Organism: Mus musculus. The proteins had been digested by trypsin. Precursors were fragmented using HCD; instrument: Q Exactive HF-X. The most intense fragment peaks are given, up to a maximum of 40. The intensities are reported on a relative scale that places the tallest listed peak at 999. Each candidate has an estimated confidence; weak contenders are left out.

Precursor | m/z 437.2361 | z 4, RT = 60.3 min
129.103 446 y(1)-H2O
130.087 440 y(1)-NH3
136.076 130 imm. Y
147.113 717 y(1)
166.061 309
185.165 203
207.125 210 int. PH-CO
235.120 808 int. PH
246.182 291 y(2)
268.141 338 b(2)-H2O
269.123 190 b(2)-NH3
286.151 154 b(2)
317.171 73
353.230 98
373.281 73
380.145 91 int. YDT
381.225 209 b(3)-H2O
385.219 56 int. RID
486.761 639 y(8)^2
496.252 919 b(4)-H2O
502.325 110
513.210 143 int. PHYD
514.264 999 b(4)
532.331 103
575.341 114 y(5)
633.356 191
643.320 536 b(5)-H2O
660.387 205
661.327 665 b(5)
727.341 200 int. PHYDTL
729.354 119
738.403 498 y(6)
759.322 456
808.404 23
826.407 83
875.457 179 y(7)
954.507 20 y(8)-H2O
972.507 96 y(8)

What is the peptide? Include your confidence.
ERIDFLPHYDTLVK
Match confidence: very strong

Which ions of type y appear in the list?
y1, y2, y5, y6, y7 and y8.